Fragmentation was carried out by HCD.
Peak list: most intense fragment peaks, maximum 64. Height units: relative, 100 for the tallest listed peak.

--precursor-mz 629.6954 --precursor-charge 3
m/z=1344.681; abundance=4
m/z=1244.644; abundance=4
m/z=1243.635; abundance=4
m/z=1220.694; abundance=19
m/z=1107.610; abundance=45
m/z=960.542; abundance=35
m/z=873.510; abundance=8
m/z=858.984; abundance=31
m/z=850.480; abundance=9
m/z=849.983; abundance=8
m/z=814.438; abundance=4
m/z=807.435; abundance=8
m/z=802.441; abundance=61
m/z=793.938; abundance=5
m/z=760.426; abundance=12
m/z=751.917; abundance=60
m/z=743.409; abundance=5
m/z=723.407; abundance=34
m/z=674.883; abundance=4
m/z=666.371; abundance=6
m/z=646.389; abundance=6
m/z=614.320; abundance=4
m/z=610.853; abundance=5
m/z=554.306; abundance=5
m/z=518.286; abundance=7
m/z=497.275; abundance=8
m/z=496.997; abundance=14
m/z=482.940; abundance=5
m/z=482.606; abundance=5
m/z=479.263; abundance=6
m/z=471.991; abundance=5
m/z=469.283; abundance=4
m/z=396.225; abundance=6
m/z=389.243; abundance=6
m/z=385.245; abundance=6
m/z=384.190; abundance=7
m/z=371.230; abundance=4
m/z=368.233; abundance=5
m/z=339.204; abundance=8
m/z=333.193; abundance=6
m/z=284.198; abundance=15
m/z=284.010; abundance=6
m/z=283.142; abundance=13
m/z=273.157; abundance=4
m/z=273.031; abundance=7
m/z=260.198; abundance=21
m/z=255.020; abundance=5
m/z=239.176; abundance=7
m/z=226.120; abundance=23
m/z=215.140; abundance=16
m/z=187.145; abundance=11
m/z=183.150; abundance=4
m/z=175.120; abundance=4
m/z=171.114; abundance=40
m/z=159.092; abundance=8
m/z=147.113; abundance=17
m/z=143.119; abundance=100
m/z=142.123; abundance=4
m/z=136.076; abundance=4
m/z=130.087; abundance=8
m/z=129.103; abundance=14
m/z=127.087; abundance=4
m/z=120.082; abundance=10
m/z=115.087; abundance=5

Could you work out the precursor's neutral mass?
In daltons, 1886.064, from (m/z − 1.00728) × 3.

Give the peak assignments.
147.113 y1, 260.198 y2, 389.243 y3, 518.286 y4, 760.426 y6, 873.510 y7, 960.542 y8, 1107.610 y9, 554.306 y9++, 1220.694 y10, 610.853 y10++, 674.883 y11++, 723.407 y12++, 751.917 y13++, 802.441 y14++, 858.984 y15++, 171.114 b2, 284.198 b3, 385.245 b4, 814.438 b15++, 129.103 y1-H2O, 130.087 y1-NH3, 371.230 y3-H2O, 666.371 y11-NH3++, 743.409 y13-NH3++, 849.983 y15-H2O++, 143.119 a2, 187.145 internal-LT-CO, 215.140 internal-LT, 226.120 internal-PQ, 283.142 internal-GPQ, 339.204 internal-PQL, 384.190 internal-TGPQ, 396.225 internal-GPQL, 120.082 Imm-F, 850.480 y15-H2O++ 13C

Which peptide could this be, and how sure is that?
GILTGPQLFSLNKEELK
Confidence: near certain
Close rivals: n/a

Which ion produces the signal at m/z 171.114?
Identity of m/z 171.114: b2 - the first 2 residues (GI), charge 1+.

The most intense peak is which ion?
At m/z 143.119: a2, corresponding to the first 2 residues (GI), charge 1+, minus CO.

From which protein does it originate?
Epidermal growth factor receptor kinase substrate 8-like protein 2 (EPS8L2, Q9H6S3), residues 651 to 667.

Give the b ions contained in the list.
b2, b3, b4 and b15.